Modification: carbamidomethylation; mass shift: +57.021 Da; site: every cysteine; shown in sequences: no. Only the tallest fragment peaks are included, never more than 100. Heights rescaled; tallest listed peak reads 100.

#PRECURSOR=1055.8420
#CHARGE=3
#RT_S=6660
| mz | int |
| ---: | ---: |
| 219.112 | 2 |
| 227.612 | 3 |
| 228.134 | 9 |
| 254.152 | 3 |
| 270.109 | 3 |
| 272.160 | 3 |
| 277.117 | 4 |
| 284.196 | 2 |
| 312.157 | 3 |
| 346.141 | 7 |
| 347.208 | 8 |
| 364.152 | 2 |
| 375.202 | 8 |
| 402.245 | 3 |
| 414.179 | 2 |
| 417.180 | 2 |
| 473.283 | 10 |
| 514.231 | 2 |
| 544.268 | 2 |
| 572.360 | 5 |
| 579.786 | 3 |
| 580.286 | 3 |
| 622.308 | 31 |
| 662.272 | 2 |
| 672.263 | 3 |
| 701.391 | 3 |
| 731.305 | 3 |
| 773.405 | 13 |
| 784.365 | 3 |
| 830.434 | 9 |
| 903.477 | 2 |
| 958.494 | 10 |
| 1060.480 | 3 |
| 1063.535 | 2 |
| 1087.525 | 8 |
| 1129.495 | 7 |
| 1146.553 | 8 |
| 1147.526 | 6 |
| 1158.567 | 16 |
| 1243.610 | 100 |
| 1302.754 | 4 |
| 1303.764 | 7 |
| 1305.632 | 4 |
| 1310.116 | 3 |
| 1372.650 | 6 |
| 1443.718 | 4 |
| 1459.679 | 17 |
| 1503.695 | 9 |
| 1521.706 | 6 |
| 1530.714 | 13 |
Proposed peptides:
1. VGAFPMGIDAQAFESIASEPGMQEEVANLR at M+1 (0.90)
Formula: C137H214N36O46S2 | Monoisotopic mass: 3163.4954 Da | Measured neutral mass: 3164.504 Da (M+1 peak) | Order not shown by the fragments: V1-A3, P5-I8, D9-Q11, E14-S15, G21-M22, N28-R30
Assignments:
int AF 219.112
b3+ 228.134
int SIA-H2O 254.152
int SIA 272.160
int FE 277.117
int FES-H2O 346.141
a4+ 347.208
int FES 364.152
b4+ 375.202
y3+ 402.245
int PGMQ 414.179
int MGID 417.180
y4+ 473.283
int PMGID 514.231
y5+ 572.360
y11++ 622.308
int PGMQEE 672.263
y6+ 701.391
b8+ 773.405
y7+ 830.434
y8+ 958.494
b11+ 1087.525
y10+ 1146.553
b12+ 1158.567
y11+ 1243.610
b13+ 1305.632
y12+ 1372.650
y13+ 1459.679
b15-H2O+ 1503.695
b15+ 1521.706
y14+ 1530.714

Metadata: The sample derives from Myxococcus xanthus DK 1622. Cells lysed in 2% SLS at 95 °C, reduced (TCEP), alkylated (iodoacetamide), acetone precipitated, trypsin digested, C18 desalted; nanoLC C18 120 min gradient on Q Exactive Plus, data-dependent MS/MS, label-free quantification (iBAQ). Sample details: strain: DK1622 derivative. The proteins underwent trypsin digestion.